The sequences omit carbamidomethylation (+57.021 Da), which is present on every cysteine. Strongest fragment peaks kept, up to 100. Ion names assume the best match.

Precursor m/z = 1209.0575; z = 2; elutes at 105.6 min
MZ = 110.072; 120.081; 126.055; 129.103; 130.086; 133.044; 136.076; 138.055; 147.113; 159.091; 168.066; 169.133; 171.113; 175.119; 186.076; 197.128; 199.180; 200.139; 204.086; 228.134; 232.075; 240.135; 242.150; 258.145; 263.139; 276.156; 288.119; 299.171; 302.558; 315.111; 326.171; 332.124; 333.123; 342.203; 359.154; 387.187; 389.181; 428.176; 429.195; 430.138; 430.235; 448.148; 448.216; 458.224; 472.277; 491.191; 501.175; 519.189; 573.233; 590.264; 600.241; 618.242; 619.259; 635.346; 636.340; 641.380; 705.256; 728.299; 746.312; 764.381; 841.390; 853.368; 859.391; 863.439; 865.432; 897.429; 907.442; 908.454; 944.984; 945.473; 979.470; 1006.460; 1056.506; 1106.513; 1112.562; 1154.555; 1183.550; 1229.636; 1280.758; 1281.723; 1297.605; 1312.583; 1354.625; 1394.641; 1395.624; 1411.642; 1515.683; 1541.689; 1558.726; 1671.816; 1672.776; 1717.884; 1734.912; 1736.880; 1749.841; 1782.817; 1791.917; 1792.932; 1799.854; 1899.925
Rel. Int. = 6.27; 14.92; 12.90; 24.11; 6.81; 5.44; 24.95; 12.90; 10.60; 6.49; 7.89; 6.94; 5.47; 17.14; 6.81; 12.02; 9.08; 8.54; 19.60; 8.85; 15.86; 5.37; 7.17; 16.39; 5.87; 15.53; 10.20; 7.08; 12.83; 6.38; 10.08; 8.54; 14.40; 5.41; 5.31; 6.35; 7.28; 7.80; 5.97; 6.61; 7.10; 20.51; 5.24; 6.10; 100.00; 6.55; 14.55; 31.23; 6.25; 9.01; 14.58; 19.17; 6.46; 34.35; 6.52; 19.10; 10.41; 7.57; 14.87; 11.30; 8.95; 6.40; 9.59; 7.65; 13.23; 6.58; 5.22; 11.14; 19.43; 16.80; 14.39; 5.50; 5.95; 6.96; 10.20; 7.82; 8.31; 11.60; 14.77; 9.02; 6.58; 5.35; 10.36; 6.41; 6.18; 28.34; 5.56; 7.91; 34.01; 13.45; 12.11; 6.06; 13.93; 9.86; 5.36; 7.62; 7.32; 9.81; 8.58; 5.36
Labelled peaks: 147.113 y1 +K; 276.156 y2 +E; 472.277 y4 +PV; 635.346 y5 +Y; 764.381 y6 +E; 865.432 y7 +T; 979.470 y8 +N; 1183.550 y10 +GF; 1297.605 y11 +N; 1354.625 y12 +G; 1411.642 y13 +G; 1558.726 y14 +F; 1671.816 y15 +I; 1799.854 y16 +Q; 232.075 b2 +CA; 333.123 b3 +T; 448.148 b4 +D; 519.189 b5 +A; 746.312 b7 +VQ; 859.391 b8 +I; 1006.460 b9 +F; 129.103 y1-H2O; 130.086 y1-NH3; 258.145 y2-H2O; 1541.689 y14-NH3; 1782.817 y16-NH3; 315.111 b3-H2O; 430.138 b4-H2O; 501.175 b5-H2O; 600.241 b6-H2O; 728.299 b7-H2O; 841.390 b8-H2O; 133.044 a1; 491.191 a5; 169.133 int. PV-CO; 171.113 int. AV; 197.128 int. PV; 200.139 int. VQ-CO; 228.134 int. VQ; 242.150 int. QI; 288.119 int. ATD; 299.171 int. AVQ; 326.171 int. PVE; 359.154 int. ATDA; 387.187 int. TDAV; 120.081 imm. F; 136.076 imm. Y
Sequences that fit:
- CATDAVQIFGGNGFNTEYPVEK 99%
Modified residues: only the fixed ones
Calculated mass: 2416.1005 Da
Matched intensity: 58%
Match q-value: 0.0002
Source protein: Medium-chain specific acyl-CoA dehydrogenase, mitochondrial (GEV33_010775, A0A8J6L9G6)
Position in protein: 362-383
Species: Tenebrio molitor
Measured neutral mass: 2416.100 Da

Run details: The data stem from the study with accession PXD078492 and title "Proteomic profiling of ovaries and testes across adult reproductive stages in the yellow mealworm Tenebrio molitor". Taxonomy: Tenebrio molitor. Sample conditions: material: ovary; time: 1 days post-eclosion. Protease: trypsin. Fragmentation was carried out by HCD, with Q Exactive HF as the instrument.